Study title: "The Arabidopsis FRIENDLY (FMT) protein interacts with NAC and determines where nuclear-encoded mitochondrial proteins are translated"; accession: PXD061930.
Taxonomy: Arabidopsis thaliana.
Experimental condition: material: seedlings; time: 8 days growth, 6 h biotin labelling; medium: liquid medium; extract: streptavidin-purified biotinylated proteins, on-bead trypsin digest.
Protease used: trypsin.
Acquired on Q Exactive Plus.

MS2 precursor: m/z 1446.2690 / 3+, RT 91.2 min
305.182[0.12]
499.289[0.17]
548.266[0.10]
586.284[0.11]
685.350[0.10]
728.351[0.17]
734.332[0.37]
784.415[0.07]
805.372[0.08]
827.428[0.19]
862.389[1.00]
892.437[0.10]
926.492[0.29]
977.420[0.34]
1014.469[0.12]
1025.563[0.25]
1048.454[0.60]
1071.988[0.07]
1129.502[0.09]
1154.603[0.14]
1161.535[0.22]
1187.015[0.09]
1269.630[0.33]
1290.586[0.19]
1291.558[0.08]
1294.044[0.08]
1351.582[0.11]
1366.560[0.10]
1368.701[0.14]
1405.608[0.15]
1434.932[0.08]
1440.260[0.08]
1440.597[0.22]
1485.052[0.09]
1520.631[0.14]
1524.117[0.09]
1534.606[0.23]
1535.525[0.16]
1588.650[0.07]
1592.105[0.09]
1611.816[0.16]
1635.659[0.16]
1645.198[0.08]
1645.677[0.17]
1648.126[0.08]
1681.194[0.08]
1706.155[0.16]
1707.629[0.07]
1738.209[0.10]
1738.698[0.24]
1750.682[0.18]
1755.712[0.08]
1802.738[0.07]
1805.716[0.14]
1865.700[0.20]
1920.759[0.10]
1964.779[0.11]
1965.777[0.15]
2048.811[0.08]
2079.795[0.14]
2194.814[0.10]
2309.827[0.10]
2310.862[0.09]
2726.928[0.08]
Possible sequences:
* LQKENDVVVEDVKDGDEDDDDVDDDDDEIADGAGENEASK, 99%
Chemical formula: C172H266N46O85 | Monoisotopic mass: 4335.7906 Da | Bonds covered: 28 of 39 | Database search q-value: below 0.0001 | Source protein: Nascent polypeptide-associated complex subunit alpha-like protein 4 (At4g10480, Q9SZY1) | Measured neutral mass: 4335.785 Da | Residues whose order the peaks leave open: L1-E4, N5-D6, K13-D14, G15-D16, E17-D18, G34-E35, N36-E37, A38-K40
Assignments: 305.182 [y3]; 499.289 [b4]; 548.266 [y5]; 728.351 [b6]; 734.332 [y7]; 805.372 [y8]; 827.428 [b7]; 862.389 [y9]; 892.437 [b16²⁺]; 926.492 [b8]; 977.420 [y10]; 1014.469 [b18²⁺]; 1025.563 [b9]; 1048.454 [y11]; 1071.988 [b19²⁺]; 1129.502 [b20²⁺]; 1154.603 [b10]; 1161.535 [y12]; 1187.015 [b21²⁺]; 1269.630 [b11]; 1290.586 [y13]; 1351.582 [b24²⁺]; 1368.701 [b12]; 1405.608 [y14]; 1440.260 [p-H2O³⁺]; 1440.597 [p-NH3³⁺]; 1485.052 [y28²⁺]; 1520.631 [y15]; 1524.117 [b27²⁺]; 1534.606 [y29²⁺]; 1588.650 [b28²⁺]; 1592.105 [y30²⁺]; 1611.816 [b14]; 1635.659 [y16]; 1648.126 [y31-NH3²⁺]; 1706.155 [y32²⁺]; 1738.209 [b31²⁺]; 1738.698 [b31²⁺ M+1]; 1750.682 [y17]; 1755.712 [y33²⁺]; 1865.700 [y18]; 1964.779 [y19]; 1965.777 [y19 M+1]; 2079.795 [y20]; 2194.814 [y21]